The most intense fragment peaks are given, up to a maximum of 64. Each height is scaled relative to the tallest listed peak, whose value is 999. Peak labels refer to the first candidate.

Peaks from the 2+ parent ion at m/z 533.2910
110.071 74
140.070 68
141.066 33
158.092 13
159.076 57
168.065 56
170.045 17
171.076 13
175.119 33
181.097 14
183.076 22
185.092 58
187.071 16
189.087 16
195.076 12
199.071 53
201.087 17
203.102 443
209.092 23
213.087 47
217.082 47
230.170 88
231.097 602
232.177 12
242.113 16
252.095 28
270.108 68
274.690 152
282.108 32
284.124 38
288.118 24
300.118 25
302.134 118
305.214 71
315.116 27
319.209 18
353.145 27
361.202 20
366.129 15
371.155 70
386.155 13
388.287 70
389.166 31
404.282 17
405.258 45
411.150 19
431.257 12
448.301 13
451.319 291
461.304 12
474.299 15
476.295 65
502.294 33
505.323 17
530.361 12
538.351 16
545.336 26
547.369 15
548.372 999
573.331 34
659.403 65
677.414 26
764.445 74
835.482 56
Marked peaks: y1 +K[TMTpro] at 451.319; y2 +P at 548.372; y3 +E at 677.414; y4 +S at 764.445; y5 +A at 835.482; b2 +TE at 231.097; b3 +A at 302.134; b4 +S at 389.166; y2-18 at 530.361; y3-18 at 659.403; b2-18 at 213.087; b3-18 at 284.124; b4-18 at 371.155; a2 at 203.102; int. AS-18 at 141.066; int. AS at 159.076; int. EA-18 at 183.076; int. SE-28 at 189.087; int. SE-18 at 199.071; int. EA at 201.087; int. SE at 217.082; int. EAS-18 at 270.108; int. EAS at 288.118; intact tag at 305.214
Peptide matches:
* TEASEPK[TMTpro]: 98%
Modifications: a TMTpro tag on K7
Molecular formula: C39[13C]7H77N9[15N]2O17
Calculated mass: 1064.5674 Da
Precursor error: +0.0 ppm
Intensity explained: 72%
Backbone bonds with an ion: 5 of 6
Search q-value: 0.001
Source protein: Lysine-rich nucleolar protein 1 (Knop1, Q9Z2Q2)
Organism: Mus musculus
Measured neutral mass: 1064.567 Da
Order not fixed by the main ion series: T1-E2

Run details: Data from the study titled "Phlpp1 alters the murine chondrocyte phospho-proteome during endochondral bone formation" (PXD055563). The sample was taken from Mus musculus. Sample conditions: material: chondrocytes; extract: total protein (unenriched); fraction: 04. Proteolysis: trypsin. Instrument = Orbitrap Fusion Lumos.